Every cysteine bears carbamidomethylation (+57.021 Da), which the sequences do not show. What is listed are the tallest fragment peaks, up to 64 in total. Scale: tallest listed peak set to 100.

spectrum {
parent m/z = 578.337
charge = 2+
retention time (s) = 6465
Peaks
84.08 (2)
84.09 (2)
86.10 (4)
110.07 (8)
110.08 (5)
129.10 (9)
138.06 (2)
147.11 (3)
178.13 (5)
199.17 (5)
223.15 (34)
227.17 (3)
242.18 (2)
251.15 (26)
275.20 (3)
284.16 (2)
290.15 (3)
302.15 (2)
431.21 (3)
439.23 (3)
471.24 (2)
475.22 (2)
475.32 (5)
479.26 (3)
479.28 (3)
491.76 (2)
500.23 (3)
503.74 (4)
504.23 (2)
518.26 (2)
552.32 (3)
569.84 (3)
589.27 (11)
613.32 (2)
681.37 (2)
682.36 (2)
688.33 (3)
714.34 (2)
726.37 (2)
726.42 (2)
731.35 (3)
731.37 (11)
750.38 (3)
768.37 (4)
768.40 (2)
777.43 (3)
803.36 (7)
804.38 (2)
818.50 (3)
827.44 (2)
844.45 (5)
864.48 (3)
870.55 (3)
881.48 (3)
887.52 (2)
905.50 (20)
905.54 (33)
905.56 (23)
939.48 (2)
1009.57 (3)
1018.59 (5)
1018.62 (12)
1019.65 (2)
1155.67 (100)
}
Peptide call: HISTIESLKK (99%)
Formula: C51H90N14O16
Share of listed intensity explained: 48%
Bond coverage: 9 of 9
Observed mass: 1154.659 Da
Order not fixed by the main ion series: none
Peak labels:
86.10 imm L/I
251.15 b(2)
431.21 int. STIE
439.23 b(4)
475.32 y(4)
552.32 b(5)
569.84 precursor-NH3^2
681.37 b(6)
750.38 b(7)-H2O
768.40 b(7)
818.50 y(7)
881.48 b(8)
887.52 y(8)-H2O
905.54 y(8)
1009.57 b(9)
1018.62 y(9)
1155.67 precursor

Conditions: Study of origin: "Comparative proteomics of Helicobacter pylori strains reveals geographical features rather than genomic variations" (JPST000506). Conditions of this sample: organism: Helicobacter pylori. Proteins were subjected to digestion with trypsin.